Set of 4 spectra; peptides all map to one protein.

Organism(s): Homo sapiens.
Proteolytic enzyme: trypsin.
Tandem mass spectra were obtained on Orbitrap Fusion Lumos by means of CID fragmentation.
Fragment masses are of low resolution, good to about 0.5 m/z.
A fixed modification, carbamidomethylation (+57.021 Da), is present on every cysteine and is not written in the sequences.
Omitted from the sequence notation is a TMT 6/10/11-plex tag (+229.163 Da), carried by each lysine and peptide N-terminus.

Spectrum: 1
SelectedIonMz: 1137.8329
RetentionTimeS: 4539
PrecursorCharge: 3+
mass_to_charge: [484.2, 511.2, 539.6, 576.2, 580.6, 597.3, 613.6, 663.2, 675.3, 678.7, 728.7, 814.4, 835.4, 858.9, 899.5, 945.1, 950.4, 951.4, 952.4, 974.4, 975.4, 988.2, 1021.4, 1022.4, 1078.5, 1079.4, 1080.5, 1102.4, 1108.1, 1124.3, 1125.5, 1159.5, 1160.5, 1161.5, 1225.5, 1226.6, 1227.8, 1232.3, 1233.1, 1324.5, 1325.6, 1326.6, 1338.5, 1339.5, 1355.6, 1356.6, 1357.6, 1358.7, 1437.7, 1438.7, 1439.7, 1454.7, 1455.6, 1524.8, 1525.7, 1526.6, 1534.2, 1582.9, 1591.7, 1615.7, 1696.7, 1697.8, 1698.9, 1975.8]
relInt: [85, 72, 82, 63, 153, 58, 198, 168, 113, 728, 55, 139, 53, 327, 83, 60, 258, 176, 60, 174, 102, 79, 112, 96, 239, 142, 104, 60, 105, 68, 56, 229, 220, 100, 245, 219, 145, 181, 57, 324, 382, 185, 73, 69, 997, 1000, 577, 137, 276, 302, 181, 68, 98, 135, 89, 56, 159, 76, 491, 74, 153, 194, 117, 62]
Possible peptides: {"EGCVCDAGFVLSGDTCVPVGQCGCLHDGR": "almost certain"}
Labelled peaks:
m/z 484.2: y(4)
m/z 511.2: b(7) 2+
m/z 576.2: b(3)
m/z 580.6: y(10) 2+
m/z 597.3: y(5)
m/z 675.3: b(4)
m/z 678.7: y(12) 2+
m/z 814.4: y(7)
m/z 835.4: b(5)
m/z 899.5: b(15) 2+
m/z 950.4: b(6)
m/z 951.4: b(6) isotope
m/z 974.4: y(8)
m/z 975.4: y(8) isotope
m/z 988.2: y(18) 2+
m/z 1021.4: b(7)
m/z 1078.5: b(8)
m/z 1079.4: b(8) isotope
m/z 1102.4: y(9)
m/z 1159.5: y(10)
m/z 1225.5: b(9)
m/z 1226.6: b(9) isotope
m/z 1324.5: b(10)
m/z 1338.5: y(12)-NH3
m/z 1339.5: y(12)-NH3 isotope
m/z 1355.6: y(12)
m/z 1356.6: y(12) isotope
m/z 1437.7: b(11)
m/z 1438.7: b(11) isotope
m/z 1454.7: y(13)
m/z 1455.6: b(25)-H2O 2+
m/z 1524.8: b(12)
m/z 1525.7: b(12) isotope
m/z 1696.7: b(14)
m/z 1697.8: y(15)-H2O
m/z 1698.9: y(15)-H2O isotope

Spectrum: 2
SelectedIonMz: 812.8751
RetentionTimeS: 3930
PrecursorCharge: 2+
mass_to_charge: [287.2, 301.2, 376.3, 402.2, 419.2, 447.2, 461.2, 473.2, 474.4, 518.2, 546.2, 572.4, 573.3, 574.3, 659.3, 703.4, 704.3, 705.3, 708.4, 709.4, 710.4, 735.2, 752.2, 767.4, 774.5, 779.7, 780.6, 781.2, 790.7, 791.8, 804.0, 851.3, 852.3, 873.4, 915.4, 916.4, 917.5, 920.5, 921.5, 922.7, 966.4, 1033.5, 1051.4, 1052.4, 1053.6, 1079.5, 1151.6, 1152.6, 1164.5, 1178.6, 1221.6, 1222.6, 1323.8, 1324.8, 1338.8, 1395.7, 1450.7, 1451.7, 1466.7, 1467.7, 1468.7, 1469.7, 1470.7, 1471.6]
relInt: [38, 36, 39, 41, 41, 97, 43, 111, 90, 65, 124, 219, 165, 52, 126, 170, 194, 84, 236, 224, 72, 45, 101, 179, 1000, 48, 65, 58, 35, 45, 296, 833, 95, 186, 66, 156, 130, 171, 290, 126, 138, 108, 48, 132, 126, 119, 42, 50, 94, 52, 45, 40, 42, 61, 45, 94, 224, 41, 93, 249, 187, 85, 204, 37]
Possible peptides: {"GCVLDVCMGGGDR": "almost certain"}
Labelled peaks:
m/z 287.2: b(1)
m/z 419.2: a(2)
m/z 447.2: b(2)
m/z 461.2: y(5)
m/z 518.2: a(3)
m/z 546.2: b(3)
m/z 659.3: b(4)
m/z 735.2: y(7)-NH3
m/z 752.2: y(7)
m/z 774.5: b(5)
m/z 804.0: precursor-H2O 2+
m/z 851.3: y(8)
m/z 852.3: y(8) isotope
m/z 873.4: b(6)
m/z 966.4: y(9)
m/z 1033.5: b(7)
m/z 1079.5: y(10)
m/z 1164.5: b(8)
m/z 1178.6: y(11)
m/z 1221.6: b(9)
m/z 1222.6: b(9) isotope
m/z 1450.7: b(12)
m/z 1451.7: b(12) isotope

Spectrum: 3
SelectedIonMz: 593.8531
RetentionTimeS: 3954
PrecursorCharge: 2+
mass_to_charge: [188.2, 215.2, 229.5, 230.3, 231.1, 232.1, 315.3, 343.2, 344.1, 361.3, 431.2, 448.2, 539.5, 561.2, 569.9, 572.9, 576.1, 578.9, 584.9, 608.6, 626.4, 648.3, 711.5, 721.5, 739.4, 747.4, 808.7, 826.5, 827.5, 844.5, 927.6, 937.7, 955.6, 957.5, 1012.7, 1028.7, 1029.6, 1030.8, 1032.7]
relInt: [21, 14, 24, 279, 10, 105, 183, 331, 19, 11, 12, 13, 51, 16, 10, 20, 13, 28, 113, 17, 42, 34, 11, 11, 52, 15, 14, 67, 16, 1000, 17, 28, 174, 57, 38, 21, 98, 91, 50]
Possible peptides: {"LPVSLSEGR": "almost certain"}
Labelled peaks:
m/z 232.1: y(2)
m/z 315.3: a(1)
m/z 343.2: b(1)
m/z 539.5: b(3)
m/z 584.9: precursor-H2O 2+
m/z 626.4: b(4)
m/z 648.3: y(6)
m/z 721.5: b(5)-H2O
m/z 739.4: b(5)
m/z 844.5: y(8)
m/z 937.7: b(7)-H2O
m/z 955.6: b(7)
m/z 1012.7: b(8)

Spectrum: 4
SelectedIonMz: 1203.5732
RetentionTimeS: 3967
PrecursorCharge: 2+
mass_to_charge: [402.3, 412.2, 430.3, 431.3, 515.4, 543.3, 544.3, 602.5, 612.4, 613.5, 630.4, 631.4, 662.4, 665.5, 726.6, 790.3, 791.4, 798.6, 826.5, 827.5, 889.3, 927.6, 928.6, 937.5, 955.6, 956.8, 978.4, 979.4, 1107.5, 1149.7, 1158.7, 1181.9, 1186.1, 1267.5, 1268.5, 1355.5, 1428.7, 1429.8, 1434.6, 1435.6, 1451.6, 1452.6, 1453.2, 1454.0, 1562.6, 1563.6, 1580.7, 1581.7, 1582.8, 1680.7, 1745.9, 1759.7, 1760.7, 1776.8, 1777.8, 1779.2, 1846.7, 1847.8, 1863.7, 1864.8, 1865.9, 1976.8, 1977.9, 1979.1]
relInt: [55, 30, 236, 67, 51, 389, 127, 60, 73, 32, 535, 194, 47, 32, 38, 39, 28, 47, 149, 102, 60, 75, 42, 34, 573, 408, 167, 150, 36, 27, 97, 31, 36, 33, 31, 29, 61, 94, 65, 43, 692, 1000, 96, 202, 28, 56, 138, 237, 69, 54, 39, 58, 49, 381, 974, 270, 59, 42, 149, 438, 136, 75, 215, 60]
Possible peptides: {"TVLSPVEPSCEGMQCAAGQR": "almost certain"}
Labelled peaks:
m/z 402.3: a(2)
m/z 412.2: b(2)-H2O
m/z 430.3: b(2)
m/z 515.4: a(3)
m/z 543.3: b(3)
m/z 544.3: b(3) isotope
m/z 602.5: a(4)
m/z 612.4: b(4)-H2O
m/z 613.5: b(4)-H2O isotope
m/z 630.4: b(4)
m/z 631.4: b(4) isotope
m/z 662.4: y(6)
m/z 790.3: y(7)
m/z 798.6: a(6)
m/z 826.5: b(6)
m/z 827.5: b(6) isotope
m/z 927.6: a(7)
m/z 937.5: b(7)-H2O
m/z 955.6: b(7)
m/z 956.8: b(7) isotope
m/z 978.4: y(9)
m/z 1107.5: y(10)
m/z 1267.5: y(11)
m/z 1268.5: y(11) isotope
m/z 1428.7: b(11)
m/z 1434.6: y(13)-NH3
m/z 1435.6: y(13)-NH3 isotope
m/z 1451.6: y(13)
m/z 1562.6: y(14)-H2O
m/z 1563.6: y(14)-NH3
m/z 1580.7: y(14)
m/z 1759.7: y(16)-NH3
m/z 1760.7: y(16)-NH3 isotope
m/z 1776.8: y(16)
m/z 1846.7: y(17)-NH3
m/z 1847.8: y(17)-NH3 isotope
m/z 1863.7: y(17)
m/z 1976.8: y(18)

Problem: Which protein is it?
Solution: IgGFc-binding protein (FCGBP, Q9Y6R7).